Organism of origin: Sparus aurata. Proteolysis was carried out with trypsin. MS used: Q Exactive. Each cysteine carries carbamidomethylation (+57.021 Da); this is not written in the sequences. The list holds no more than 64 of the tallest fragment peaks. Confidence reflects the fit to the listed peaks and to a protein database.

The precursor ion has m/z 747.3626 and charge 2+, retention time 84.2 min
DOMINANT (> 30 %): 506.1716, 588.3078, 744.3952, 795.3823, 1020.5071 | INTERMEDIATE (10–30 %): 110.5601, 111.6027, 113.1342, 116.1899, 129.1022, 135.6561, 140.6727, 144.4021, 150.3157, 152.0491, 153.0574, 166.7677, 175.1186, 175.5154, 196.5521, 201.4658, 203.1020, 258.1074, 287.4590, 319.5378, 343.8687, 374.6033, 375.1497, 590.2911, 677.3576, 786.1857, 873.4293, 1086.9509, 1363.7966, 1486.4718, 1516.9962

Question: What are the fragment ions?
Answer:
ion	m/z
y1+	175.1186
y6+	588.3078
y8+	744.3952
y10+	1020.5071
b2+	203.1020
b4+	375.1497

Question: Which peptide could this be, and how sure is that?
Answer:
1. TTDGVFEGVAIGGDR (prob. 0.99)

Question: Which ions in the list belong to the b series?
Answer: b2 and b4.

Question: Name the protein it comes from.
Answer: ATP-citrate synthase (ACLY, A0A671XM43), residues 679 to 693.

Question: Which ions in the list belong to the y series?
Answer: y1, y6, y8 and y10.

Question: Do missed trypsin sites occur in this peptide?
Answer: Missed sites: 0.